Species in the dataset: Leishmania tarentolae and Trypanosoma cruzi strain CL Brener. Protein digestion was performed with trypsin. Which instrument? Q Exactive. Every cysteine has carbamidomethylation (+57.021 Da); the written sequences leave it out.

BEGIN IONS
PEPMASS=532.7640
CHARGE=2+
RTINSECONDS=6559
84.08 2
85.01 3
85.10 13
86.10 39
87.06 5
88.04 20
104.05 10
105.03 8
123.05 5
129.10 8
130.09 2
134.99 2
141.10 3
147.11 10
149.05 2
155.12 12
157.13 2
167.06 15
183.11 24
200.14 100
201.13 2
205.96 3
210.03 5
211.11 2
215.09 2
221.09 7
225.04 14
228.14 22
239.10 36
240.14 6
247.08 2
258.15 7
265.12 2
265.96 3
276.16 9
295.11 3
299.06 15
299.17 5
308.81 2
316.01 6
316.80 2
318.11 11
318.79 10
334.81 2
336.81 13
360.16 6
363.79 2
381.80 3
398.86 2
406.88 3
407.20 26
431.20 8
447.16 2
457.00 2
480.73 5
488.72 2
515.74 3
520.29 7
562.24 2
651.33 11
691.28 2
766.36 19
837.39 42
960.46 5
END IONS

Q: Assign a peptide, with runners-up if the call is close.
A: NLADMIMEK
ID confidence: fairly confident, 90%

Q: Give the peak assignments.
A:
84.08 immonium K-NH3
86.10 immonium L/I
87.06 a1
88.04 immonium D
104.05 immonium M
129.10 y1-H2O
130.09 y1-NH3
147.11 y1
200.14 a2
211.11 b2-NH3
228.14 b2
247.08 int(DM)
258.15 y2-H2O
276.16 y2
299.17 b3
318.11 int(ADM)
360.16 int(DMI)
407.20 y3
431.20 int(LADM)
520.29 y4
651.33 y5
766.36 y6
837.39 y7

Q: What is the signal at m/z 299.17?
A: m/z 299.17 is labelled b3, which refers to the first 3 residues (NLA), charge 1+.